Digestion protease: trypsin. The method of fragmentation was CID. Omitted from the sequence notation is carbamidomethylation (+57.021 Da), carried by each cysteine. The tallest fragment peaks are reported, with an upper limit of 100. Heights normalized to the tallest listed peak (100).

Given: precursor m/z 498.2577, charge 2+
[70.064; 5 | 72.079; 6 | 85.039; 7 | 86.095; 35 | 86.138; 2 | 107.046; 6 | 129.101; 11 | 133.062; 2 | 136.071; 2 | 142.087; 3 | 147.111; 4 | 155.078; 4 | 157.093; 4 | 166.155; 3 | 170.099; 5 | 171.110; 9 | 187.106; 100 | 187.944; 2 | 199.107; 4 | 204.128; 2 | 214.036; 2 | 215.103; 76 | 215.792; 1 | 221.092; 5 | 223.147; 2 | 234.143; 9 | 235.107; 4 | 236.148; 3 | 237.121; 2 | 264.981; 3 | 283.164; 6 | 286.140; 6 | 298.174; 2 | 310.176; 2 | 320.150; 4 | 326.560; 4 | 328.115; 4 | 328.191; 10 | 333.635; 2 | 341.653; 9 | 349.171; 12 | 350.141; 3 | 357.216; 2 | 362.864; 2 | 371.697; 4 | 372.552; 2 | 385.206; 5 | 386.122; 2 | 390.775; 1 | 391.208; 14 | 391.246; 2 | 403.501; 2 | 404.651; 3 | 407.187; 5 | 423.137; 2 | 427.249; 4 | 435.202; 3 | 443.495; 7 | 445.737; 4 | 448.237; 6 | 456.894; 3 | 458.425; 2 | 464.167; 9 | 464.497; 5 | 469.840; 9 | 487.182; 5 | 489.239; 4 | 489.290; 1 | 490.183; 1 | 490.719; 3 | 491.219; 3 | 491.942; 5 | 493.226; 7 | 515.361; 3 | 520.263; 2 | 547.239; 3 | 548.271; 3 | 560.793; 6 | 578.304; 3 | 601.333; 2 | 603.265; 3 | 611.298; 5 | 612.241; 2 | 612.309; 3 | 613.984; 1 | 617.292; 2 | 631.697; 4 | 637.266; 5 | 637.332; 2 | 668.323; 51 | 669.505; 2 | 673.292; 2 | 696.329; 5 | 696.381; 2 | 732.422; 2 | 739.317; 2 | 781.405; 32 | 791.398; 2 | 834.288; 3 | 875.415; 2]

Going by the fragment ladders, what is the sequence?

The 2+ precursor at m/z 498.2577 corresponds to a neutral mass of 994.501 Da.

y ions in order from the C-terminus, measured from water plus a proton (19.018):
y1 147.111: +128.093 = K
y2 234.143: +87.032 = S
y3 349.171: +115.028 = D
y4 448.237: +99.066 = V
y5 611.298: +163.061 = Y
y6 668.323: +57.025 = G
y7 781.405: +113.082 = L/I
Step from the final y ion to the whole peptide (MH+): 214.10 = a gap that could be D + V

b series, N-terminal end first, starting from the mass of a proton (1.007):
b2 215.103: +214.096 = a gap that could be D + V
b3 328.191: +113.088 = L/I
b4 385.206: +57.015 = G
b5 548.271: +163.065 = Y

Combined: {214.096}LGYVDSK. These steps give only the mass of each gap. I and L are not distinguished.

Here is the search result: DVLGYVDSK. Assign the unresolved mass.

214.096: DV, 214.095 by calculation
The peptide's calculated mass is 994.497 Da.

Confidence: 99%
Ion assignments:
mz,ion
72.079,immonium V
86.095,immonium L/I
129.101,y1-H2O
147.111,y1
171.110,internal LG
187.106,a2
215.103,b2
221.092,internal GY
234.143,y2
310.176,b3-H2O
328.191,b3
349.171,y3
385.206,b4
391.208,y7++
448.237,y4
548.271,b5
611.298,y5
668.323,y6
781.405,y7